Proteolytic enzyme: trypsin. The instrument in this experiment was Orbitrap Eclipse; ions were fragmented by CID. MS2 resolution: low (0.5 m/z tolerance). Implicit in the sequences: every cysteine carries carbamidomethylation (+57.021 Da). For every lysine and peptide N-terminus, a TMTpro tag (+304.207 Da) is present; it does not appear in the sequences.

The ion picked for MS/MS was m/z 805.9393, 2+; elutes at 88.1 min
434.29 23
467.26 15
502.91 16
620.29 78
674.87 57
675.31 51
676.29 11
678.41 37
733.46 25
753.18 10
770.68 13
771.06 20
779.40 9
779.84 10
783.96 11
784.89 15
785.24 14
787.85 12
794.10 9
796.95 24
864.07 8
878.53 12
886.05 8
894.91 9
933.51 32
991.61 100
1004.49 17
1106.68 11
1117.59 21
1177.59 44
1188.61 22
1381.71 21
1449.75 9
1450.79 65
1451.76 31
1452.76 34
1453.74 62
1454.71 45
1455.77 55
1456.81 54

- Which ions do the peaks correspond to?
  b1 = 434.29, b3 = 620.29, y6 = 678.41, b4 = 733.46, prec-18^2+ = 796.95, y8 = 878.53, b6 = 933.51, y9 = 991.61, b7 = 1004.49, y10 = 1106.68, b8 = 1117.59, y11 = 1177.59, b9 = 1188.61

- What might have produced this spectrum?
  EADLAEALAFTR - confident

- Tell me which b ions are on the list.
  b1, b3, b4, b6, b7, b8 and b9.

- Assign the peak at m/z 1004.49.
  What appears at m/z 1004.49 is b7, namely the first 7 residues (EADLAEA), charge 1+.

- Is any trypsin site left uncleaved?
  Count: 0.

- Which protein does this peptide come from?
  Sugar phosphate isomerase/epimerase (KY5_4514, A0A291QD33), residues 267 to 278; the same sequence is also encoded elsewhere (other genes: 1).